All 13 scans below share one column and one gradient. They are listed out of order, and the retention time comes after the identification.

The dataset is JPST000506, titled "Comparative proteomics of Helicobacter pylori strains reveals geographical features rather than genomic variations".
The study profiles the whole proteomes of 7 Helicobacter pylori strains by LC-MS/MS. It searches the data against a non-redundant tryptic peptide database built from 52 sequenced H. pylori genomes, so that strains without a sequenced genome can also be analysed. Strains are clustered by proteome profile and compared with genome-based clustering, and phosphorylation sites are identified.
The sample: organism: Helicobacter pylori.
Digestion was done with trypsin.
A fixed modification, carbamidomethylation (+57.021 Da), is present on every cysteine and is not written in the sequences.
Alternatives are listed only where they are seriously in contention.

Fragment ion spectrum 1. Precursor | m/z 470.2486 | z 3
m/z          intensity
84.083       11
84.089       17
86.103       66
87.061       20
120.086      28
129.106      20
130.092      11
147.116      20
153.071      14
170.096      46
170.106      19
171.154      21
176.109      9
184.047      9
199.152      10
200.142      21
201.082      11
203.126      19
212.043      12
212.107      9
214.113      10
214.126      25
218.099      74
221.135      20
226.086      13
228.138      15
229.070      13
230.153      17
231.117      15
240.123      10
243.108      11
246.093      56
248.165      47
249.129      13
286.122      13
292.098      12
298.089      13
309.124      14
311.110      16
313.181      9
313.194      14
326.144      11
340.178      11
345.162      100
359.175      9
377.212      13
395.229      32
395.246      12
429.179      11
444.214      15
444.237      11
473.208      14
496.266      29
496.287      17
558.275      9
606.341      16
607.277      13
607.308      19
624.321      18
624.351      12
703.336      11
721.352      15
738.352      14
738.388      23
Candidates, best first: {"NMVVNINQTFTK": "99%"}
Assigned peaks: 84.083: immonium K-NH3, 129.106: y1-H2O, 130.092: y1-NH3, 147.116: y1, 200.142: int. NI-CO, 203.126: int. MV-CO, 218.099: a2, 221.135: int. TF-CO, 228.138: int. NI, 229.070: b2-NH3, 230.153: y2-H2O, 231.117: int. MV, 240.123: y4-NH3^2, 243.108: int. NQ, 246.093: b2, 248.165: y2, 249.129: int. TF, 313.194: int. VVN, 345.162: b3, 377.212: y3-H2O, 395.229: y3, 444.237: b4, 496.287: y4, 558.275: b5, 606.341: y5-H2O, 607.308: y5-NH3, 624.321: y5, 721.352: y6-NH3, 738.388: y6
RT (min): 51.6

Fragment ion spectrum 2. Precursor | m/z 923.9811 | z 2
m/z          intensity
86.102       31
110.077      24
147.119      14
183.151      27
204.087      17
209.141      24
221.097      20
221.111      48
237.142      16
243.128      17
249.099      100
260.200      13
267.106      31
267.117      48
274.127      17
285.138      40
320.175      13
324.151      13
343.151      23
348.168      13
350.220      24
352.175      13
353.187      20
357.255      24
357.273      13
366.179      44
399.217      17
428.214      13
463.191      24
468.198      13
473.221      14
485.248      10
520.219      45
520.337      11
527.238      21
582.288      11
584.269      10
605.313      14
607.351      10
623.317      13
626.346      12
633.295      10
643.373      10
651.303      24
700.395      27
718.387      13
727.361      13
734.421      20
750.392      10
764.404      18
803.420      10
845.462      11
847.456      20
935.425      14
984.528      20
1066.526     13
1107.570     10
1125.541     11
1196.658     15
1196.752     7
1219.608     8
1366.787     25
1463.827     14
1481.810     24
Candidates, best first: {"EHVDGIIVHFGGQTPLK": "99%"}
Assigned peaks: 249.099: b2-H2O, 260.200: y2, 267.106: b2, 285.138: int. HF, 348.168: b3-H2O, 350.220: int. IVH, 357.255: y3, 366.179: b3, 399.217: int. DGII, 463.191: b4-H2O, 520.219: b5-H2O, 623.317: a6, 626.346: y6-NH3, 633.295: b6-H2O, 643.373: y6, 651.303: b6, 700.395: y7, 764.404: b7, 845.462: b8-H2O, 847.456: y8, 984.528: y9, 1066.526: y10-NH3, 1196.658: y11, 1366.787: y13, 1463.827: y14-H2O, 1481.810: y14
RT (min): 60.8

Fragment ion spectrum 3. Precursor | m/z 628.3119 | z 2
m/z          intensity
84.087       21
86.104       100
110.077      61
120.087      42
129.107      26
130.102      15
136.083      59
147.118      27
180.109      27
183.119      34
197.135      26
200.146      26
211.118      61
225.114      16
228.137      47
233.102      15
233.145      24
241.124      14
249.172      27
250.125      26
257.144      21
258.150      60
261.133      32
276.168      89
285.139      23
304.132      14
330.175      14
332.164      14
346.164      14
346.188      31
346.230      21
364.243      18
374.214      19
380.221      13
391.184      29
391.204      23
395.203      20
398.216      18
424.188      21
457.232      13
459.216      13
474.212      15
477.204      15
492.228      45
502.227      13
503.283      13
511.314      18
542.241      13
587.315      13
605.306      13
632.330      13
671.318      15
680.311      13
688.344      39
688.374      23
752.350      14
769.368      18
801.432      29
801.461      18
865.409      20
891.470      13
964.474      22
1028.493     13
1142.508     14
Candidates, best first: {"LNYLM(+15.99)LTDEK": "99%"}
Assigned peaks: 147.118: y1, 200.146: a2, 228.137: b2, 258.150: y2-H2O, 374.214: int. LM(+15.99)L, 391.184: y3, 391.204: b3, 424.188: int. YLM(+15.99), 474.212: y4-H2O, 477.204: int. M(+15.99)LTD, 492.228: y4, 587.315: y5-H2O, 605.306: y5, 688.344: y6-CH4SO, 752.350: y6, 801.432: y7-CH4SO, 865.409: y7, 1028.493: y8, 1142.508: y9
RT (min): 53.5

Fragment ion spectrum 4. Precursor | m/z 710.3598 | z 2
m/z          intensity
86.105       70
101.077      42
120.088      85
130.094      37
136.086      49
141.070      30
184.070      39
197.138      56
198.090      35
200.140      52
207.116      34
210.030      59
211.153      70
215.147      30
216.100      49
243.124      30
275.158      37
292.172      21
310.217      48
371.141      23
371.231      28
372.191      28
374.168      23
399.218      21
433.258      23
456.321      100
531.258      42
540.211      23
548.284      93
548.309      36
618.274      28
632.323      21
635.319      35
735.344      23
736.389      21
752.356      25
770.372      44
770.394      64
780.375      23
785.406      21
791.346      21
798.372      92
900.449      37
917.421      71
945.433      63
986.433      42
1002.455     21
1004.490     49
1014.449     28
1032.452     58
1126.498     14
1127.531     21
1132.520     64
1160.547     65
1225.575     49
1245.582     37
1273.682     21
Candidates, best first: {"RYIDSYFSQIK": "99%"}
Assigned peaks: 292.172: a2, 371.231: y3-NH3, 433.258: b3, 531.258: b4-NH3, 548.284: b4, 618.274: b5-NH3, 632.323: y10^2, 635.319: b5, 770.394: a6, 780.375: b6-H2O, 785.406: y6, 798.372: b6, 945.433: b7, 1004.490: a8, 1014.449: b8-H2O, 1032.452: b8, 1160.547: b9, 1245.582: y10-H2O
RT (min): 54.4

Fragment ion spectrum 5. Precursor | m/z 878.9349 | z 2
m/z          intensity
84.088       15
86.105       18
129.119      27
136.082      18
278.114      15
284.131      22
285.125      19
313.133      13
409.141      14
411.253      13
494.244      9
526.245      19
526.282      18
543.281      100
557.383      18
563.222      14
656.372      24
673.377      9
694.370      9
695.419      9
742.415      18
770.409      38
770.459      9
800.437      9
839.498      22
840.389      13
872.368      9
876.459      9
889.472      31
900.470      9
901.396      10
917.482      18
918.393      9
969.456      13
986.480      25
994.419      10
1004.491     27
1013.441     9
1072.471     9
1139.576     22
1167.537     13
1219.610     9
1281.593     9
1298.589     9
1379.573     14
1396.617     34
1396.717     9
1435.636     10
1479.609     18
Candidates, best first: {"RIGTDINFSYNDTIK": "99%"}
Assigned peaks: 129.119: a1, 494.244: y8^2, 526.245: b5-NH3, 543.281: b5, 656.372: b6, 742.415: a7, 770.409: b7, 840.389: y7, 889.472: a8, 900.470: b8-NH3, 917.482: b8, 969.456: y8-H2O, 986.480: b9-H2O, 1004.491: b9, 1139.576: a10, 1167.537: b10, 1281.593: b11, 1379.573: b12-NH3, 1396.617: b12, 1479.609: b13-H2O
RT (min): 47.5

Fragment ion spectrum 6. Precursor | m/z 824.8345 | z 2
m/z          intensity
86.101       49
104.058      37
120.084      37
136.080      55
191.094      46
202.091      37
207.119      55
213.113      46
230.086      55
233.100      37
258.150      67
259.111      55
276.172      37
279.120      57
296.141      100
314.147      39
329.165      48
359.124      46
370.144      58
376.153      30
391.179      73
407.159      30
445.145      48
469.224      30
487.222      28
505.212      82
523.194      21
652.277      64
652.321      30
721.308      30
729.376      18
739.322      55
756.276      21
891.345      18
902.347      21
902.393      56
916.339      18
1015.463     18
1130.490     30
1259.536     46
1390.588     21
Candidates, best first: {"GGGSMEDLYSFNDEK": "99%"}
Assigned peaks: 258.150: y2-H2O, 259.111: b4, 391.179: y3, 487.222: y4-H2O, 505.212: y4, 652.277: y5, 721.308: y6-H2O, 739.322: y6, 902.393: y7, 1015.463: y8, 1130.490: y9, 1259.536: y10, 1390.588: y11
RT (min): 60.2

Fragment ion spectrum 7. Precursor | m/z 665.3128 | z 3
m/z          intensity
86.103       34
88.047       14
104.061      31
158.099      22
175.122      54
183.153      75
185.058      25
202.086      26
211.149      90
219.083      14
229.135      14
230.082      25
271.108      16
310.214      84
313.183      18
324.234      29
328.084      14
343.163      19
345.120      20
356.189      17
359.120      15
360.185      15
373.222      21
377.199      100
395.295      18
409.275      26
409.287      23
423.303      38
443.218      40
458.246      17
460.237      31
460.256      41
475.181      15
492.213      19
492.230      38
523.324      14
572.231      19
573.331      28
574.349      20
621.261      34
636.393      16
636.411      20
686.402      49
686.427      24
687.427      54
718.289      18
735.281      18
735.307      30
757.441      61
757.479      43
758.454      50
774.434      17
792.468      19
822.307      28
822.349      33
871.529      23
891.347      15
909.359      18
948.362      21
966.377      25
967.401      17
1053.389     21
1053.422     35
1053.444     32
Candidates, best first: {"IPIVVNSSMSGSSNEDMAR": "99%"}
Assigned peaks: 158.099: y1-NH3, 175.122: y1, 183.153: a2, 211.149: b2, 229.135: y2-NH3, 310.214: int. PIV, 324.234: b3, 359.120: int. NED, 360.185: y3-NH3, 377.199: y3, 409.287: int. PIVV, 423.303: b4, 475.181: y4-NH3, 492.230: y4, 523.324: int. PIVVN, 621.261: y5, 636.411: b6, 718.289: y6-NH3, 735.307: y6, 792.468: b8-H2O, 822.349: y7, 891.347: y8-H2O, 909.359: y8, 948.362: y9-H2O, 966.377: y9, 1053.422: y10
Likely also present: DNDNLALISPTR, 2+, precursor 664.84. Ions: 230.082: b2, 373.222: y3, 460.256: y4, 572.231: b5, 573.331: y5, 686.427: y6
RT (min): 27.3

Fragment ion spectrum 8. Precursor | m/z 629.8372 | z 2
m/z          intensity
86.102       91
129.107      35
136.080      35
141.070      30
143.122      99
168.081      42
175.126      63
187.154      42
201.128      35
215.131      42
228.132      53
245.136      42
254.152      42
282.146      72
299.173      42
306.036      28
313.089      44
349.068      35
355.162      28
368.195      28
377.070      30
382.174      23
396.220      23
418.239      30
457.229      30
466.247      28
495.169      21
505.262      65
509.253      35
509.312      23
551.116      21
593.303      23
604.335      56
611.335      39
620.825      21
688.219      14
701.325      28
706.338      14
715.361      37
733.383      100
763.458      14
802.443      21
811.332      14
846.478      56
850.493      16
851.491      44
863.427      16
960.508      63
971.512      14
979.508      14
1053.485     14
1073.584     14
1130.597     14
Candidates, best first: {"QGLNIEVSGVSR": "99%"}
Assigned peaks: 168.081: b2-H2O, 282.146: b3-NH3, 299.173: b3, 418.239: y4, 505.262: y5, 509.253: b5-NH3, 604.335: y6, 620.825: p-H2O^2, 715.361: y7-H2O, 733.383: y7, 846.478: y8, 960.508: y9, 979.508: b10-H2O, 1073.584: y10, 1130.597: y11
RT (min): 12.8

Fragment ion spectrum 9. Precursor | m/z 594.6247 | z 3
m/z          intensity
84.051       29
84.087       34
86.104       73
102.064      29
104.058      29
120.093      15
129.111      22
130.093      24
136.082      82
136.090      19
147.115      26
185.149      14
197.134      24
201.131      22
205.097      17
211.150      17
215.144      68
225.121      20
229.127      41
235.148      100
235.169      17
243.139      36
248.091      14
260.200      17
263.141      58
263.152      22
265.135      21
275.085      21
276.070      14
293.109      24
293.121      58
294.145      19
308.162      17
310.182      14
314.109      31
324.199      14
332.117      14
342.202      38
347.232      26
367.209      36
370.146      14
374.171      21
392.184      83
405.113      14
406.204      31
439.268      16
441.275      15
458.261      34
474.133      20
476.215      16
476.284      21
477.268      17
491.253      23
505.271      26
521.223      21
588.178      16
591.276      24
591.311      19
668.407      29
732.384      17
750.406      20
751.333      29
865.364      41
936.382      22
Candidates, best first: {"VYEIVEIANCDESLK": "99%"}
Assigned peaks: 147.115: y1, 235.148: a2, 260.200: y2, 263.141: b2, 324.199: int. EIV-H2O, 332.117: int. DES, 342.202: int. EIV, 347.232: y3, 374.171: b3-H2O, 392.184: b3, 405.113: int. CDE, 406.204: int. YEI, 458.261: y4-H2O, 476.284: y4, 477.268: a4, 505.271: b4, 591.311: y5, 751.333: y6, 865.364: y7
RT (min): 103.9

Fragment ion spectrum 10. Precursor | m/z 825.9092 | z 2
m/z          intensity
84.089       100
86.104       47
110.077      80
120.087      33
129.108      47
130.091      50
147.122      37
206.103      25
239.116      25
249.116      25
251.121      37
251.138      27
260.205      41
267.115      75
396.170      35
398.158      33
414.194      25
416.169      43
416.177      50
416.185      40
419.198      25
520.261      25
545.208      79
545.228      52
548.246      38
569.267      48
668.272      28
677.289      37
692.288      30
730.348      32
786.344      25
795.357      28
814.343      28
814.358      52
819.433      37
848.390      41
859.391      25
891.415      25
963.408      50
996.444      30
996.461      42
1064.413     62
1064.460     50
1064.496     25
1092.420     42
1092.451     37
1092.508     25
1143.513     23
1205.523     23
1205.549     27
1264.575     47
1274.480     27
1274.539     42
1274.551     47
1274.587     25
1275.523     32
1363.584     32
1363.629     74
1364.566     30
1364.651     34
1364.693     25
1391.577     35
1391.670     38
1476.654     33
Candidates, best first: {"MFHEFRDEISVLK": "99%"}
Assigned peaks: 130.091: y1-NH3, 251.121: a2, 260.205: y2, 398.158: b3-H2O, 416.177: b3, 416.185: b6-NH3^2, 419.198: int. FRD, 545.208: b4, 548.246: int. EFRD, 692.288: b5, 848.390: b6, 963.408: b7, 1064.460: a8, 1092.451: b8, 1205.549: b9, 1274.551: b10-H2O, 1275.523: b10-NH3, 1391.670: b11
RT (min): 67.3

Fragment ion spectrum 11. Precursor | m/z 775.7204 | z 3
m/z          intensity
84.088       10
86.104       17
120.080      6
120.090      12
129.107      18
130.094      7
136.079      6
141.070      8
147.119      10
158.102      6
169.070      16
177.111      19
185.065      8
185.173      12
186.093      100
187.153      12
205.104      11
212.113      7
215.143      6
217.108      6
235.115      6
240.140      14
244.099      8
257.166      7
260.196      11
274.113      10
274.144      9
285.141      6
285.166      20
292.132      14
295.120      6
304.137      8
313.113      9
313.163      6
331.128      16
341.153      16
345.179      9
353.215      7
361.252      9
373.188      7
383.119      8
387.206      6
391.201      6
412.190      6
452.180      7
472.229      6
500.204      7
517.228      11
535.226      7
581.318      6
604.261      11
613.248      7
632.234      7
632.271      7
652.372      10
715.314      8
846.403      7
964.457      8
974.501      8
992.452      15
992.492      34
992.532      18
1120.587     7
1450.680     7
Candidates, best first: {"ANVIGFSVSNESKPNEAGYTIK": "99%"}
Assigned peaks: 120.080: immonium F, 186.093: b2, 257.166: a3, 260.196: y2, 285.166: b3, 345.179: int. ESK, 361.252: y3, 391.201: y7^2, 581.318: y5, 652.372: y6, 964.457: y18^2, 974.501: y9-H2O, 992.492: y9, 1120.587: y10, 1450.680: y13
RT (min): 52.0

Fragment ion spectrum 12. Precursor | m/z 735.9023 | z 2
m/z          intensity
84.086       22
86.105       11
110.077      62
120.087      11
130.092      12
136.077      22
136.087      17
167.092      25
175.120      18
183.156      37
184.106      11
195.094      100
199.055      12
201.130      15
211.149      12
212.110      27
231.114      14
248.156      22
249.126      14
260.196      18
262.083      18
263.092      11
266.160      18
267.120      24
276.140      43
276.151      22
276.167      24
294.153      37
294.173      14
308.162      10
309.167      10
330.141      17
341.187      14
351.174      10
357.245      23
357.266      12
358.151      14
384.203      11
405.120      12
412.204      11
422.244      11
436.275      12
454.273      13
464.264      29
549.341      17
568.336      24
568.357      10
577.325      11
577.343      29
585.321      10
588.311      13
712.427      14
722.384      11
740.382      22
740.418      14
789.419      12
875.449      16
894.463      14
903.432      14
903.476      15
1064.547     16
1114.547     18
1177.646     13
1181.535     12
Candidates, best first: {"HGVLGLYYPNPLK": "99%"}
Assigned peaks: 136.077: immonium Y, 167.092: a2, 195.094: b2, 260.196: y2, 266.160: a3, 276.151: b3-H2O, 294.153: b3, 357.245: y3, 454.273: y4-NH3, 464.264: b5, 549.341: a6, 568.336: y5, 577.343: b6, 722.384: b7-H2O, 740.418: b7, 894.463: y7, 903.476: b8, 1064.547: y9, 1114.547: b10, 1177.646: y10
RT (min): 86.6

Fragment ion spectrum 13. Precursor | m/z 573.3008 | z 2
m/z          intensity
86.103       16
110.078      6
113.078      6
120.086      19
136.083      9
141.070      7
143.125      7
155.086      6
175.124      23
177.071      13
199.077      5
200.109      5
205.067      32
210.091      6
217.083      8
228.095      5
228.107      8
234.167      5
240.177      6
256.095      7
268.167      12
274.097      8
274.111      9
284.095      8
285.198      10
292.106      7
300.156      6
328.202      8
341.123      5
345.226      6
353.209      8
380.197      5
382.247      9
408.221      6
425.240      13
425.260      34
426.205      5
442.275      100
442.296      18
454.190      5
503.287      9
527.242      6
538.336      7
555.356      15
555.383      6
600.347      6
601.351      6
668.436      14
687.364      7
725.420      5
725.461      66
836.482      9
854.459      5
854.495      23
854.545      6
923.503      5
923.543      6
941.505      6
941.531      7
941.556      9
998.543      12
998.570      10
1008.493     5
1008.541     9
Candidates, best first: {"M(+15.99)GSEGLIPGLR": "99%"}
Assigned peaks: 175.124: y1, 177.071: a2, 205.067: b2, 217.083: int. SE, 228.095: b3-CH4SO, 256.095: int. GSE-H2O, 268.167: int. IPG, 274.097: int. GSE, 292.106: b3, 300.156: int. EGL, 328.202: y3-NH3, 345.226: y3, 425.260: y4-NH3, 442.275: y4, 527.242: b6-CH4SO, 538.336: y5-NH3, 555.356: y5, 668.436: y6, 725.461: y7, 836.482: y8-H2O, 854.495: y8, 923.543: y9-H2O, 941.531: y9, 998.570: y10
RT (min): 42.3